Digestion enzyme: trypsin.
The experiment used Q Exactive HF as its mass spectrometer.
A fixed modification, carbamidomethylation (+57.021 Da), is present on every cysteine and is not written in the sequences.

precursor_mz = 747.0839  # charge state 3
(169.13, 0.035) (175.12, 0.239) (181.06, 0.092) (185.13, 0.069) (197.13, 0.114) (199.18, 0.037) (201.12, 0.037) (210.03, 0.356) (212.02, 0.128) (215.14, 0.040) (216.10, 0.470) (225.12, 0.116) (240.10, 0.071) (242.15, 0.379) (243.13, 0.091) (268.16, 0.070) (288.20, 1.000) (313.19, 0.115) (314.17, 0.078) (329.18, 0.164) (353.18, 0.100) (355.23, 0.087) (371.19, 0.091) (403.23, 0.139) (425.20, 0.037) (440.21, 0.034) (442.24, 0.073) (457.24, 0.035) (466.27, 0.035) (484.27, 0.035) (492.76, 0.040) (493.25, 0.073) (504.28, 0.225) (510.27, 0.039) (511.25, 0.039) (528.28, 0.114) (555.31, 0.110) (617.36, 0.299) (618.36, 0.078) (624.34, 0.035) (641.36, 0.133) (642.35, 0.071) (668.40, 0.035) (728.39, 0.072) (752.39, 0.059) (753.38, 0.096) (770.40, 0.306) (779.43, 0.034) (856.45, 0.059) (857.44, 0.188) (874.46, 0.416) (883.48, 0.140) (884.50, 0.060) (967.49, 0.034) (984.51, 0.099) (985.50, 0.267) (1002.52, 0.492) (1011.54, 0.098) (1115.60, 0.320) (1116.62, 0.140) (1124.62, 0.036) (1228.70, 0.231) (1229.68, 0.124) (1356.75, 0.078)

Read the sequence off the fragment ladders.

The neutral mass calculated from the precursor m/z 747.0839 and charge 3+ is 2238.230 Da.

y fragments, read from the C-terminus, starting with one water and one proton (19.018):
y1 175.12: +156.10 = R
y2 288.20: +113.08 = L/I
y3 403.23: +115.03 = D
y4 504.28: +101.05 = T
y5 617.36: +113.08 = L/I
y7 874.46: +257.10 = tentatively A + W, or C(+57.02) + P, or E + Q, order unknown
y8 1002.52: +128.06 = Q
y9 1115.60: +113.08 = L/I
y11 1356.75: +241.15 = tentatively L/I + Q, order unknown
From the last y ion up to MH+: 882.49 = an unresolved gap

Starting from a proton (1.007), the b series reads from the N-terminus:
b2 216.10: +215.09 = tentatively N + T, or Q + S, order unknown
b3 329.18: +113.08 = L/I
b4 457.24: +128.06 = Q
b5 528.28: +71.04 = A
b6 641.36: +113.08 = L/I
b7 770.40: +129.04 = E
b8 883.48: +113.08 = L/I
b9 1011.54: +128.06 = Q
b10 1124.62: +113.08 = L/I

Together the steps give [215.09]LQALELQLLQ[257.10]LTDLR, with each open stretch written as its mass. L is written for L/I.

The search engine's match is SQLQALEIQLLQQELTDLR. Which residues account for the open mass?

SQ accounts for the 215.09 gap (calc. 215.091).
QE accounts for the 257.10 gap (calc. 257.101).
The whole peptide comes to 2238.222 Da, against 2238.230 measured.

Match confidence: almost certain, 99%
Identified fragments:
ion	m/z
y1	175.12
y2	288.20
y3	403.23
y4	504.28
y5	617.36
y7	874.46
y8	1002.52
y9	1115.60
y11	1356.75
b2	216.10
b3	329.18
b4	457.24
b5	528.28
b6	641.36
b7	770.40
b8	883.48
b9	1011.54
b10	1124.62
y6-H2O	728.39
y7-H2O	856.45
y7-NH3	857.44
y8-H2O	984.51
y8-NH3	985.50
y8-H2O++	492.76
y8-NH3++	493.25
b4-NH3	440.21
b5-H2O	510.27
b5-NH3	511.25
b6-NH3	624.34
b7-H2O	752.39
b7-NH3	753.38
internal AL	185.13
internal LT-H2O	197.13
internal LT	215.14
internal LE-H2O	225.12
internal QL	242.15
internal LE	243.13
internal LQA	313.19
internal ALE	314.17
internal EIQ-H2O	353.18
internal IQL	355.23
internal EIQ	371.19
internal LEIQ	484.27